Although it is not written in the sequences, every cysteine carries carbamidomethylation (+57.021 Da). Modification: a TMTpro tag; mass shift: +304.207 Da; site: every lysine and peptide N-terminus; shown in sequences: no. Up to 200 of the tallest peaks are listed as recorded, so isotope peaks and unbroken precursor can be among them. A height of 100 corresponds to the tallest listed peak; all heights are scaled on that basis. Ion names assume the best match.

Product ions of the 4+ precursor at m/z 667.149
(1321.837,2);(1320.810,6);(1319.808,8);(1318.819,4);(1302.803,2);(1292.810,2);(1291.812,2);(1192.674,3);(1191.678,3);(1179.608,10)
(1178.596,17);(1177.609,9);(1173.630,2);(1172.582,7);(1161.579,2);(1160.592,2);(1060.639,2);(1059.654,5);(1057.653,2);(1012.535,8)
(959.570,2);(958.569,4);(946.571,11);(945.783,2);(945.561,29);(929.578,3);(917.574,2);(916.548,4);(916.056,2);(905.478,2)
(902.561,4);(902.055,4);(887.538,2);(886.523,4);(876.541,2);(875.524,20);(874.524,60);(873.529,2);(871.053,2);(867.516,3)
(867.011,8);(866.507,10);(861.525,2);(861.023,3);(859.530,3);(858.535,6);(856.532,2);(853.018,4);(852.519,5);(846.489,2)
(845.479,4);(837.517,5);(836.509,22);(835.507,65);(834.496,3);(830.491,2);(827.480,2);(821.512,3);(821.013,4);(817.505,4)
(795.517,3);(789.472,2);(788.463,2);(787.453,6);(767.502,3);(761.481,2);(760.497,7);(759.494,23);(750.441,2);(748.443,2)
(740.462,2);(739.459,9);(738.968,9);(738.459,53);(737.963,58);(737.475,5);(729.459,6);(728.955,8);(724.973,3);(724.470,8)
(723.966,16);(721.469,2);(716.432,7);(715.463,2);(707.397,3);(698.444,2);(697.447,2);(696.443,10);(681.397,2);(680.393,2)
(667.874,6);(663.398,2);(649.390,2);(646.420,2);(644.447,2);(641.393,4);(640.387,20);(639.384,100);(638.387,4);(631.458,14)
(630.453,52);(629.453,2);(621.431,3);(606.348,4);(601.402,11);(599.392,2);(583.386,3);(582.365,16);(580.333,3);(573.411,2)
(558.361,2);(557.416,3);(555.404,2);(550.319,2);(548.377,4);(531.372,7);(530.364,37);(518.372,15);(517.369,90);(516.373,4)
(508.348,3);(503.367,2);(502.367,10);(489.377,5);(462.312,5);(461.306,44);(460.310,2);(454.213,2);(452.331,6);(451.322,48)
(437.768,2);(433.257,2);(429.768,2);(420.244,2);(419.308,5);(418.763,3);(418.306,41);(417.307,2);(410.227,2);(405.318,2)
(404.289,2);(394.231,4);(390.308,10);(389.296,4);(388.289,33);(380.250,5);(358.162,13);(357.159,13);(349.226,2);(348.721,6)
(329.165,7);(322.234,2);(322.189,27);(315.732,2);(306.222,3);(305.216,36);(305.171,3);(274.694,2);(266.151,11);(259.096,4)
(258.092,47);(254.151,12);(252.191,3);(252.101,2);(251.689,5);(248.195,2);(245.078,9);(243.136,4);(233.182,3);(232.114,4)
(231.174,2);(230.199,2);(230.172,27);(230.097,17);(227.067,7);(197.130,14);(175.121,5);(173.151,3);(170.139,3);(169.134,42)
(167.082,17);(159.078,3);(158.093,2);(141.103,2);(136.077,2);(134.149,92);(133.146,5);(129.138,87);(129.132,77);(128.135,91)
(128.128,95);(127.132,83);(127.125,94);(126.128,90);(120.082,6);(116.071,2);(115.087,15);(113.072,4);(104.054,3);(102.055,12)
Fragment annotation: y1+ at 451.322, y2+ at 582.365, y3+ at 639.384, y5+ at 835.507, b2+ at 517.369, b3+ at 630.453, b4+ at 759.494, b5+ at 874.524, b6+ at 945.561, b8++ at 737.963, b10++ at 866.507, b8-H2O++ at 728.955, a1+ at 390.308, a2+ at 489.377, VP-CO internal at 169.134, VP internal at 197.130, ED-H2O internal at 227.067, PC-CO internal at 230.097, IE internal at 243.136, ED internal at 245.078, PVG internal at 254.151, PC internal at 258.092, PCV internal at 357.159, IED internal at 358.162, PCVP internal at 454.213, PK-CO internal at 502.367, PK internal at 530.364, APK internal at 601.402, DAPK internal at 716.432, PKPC internal at 787.453, PKPCV internal at 886.523, E immonium at 102.055, M immonium at 104.054, tag ion at 305.216, reporter ion at 126.128, reporter ion at 127.125, reporter ion at 127.132, reporter ion at 128.128, reporter ion at 128.135, reporter ion at 129.132, reporter ion at 129.138, reporter ion at 133.146, reporter ion at 134.149, VP-CO internal 13C at 170.139, PC internal 13C at 259.096, tag ion 13C at 306.222, PK-CO internal 13C at 503.367, b2+ 13C at 518.372, PK internal 13C at 531.372, b3+ 13C at 631.458, y3+ 13C at 640.387, y3+ 13C2 at 641.393, b8-H2O++ 13C at 729.459, b8++ 13C at 738.459, b4+ 13C at 760.497, PKPC internal 13C at 788.463, PKPC internal 13C2 at 789.472, y5+ 13C at 836.509, y5+ 13C2 at 837.517, b10++ 13C at 867.011, b10++ 13C2 at 867.516, b5+ 13C at 875.524, b6+ 13C at 946.571
Sequences that fit:
1. LVIEDAPKPCVPVGMK, very high
Modified residues: only the fixed ones
Theoretical neutral mass: 2664.5528 Da
Intensity explained: 73%
Bonds covered: 11 of 15
Taxon: Mus musculus
Stretches of unproven order: L1-V2, P7-K8, P9-C10, P12-V13

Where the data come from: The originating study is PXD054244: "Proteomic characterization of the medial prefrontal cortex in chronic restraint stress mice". The sample was obtained from Mus musculus. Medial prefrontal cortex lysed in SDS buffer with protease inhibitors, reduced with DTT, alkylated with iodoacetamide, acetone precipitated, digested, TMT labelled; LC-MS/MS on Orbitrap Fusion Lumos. Recorded for this sample: material: medial prefrontal cortex. Peptides were generated by digestion with trypsin. The instrument was Orbitrap Fusion Lumos.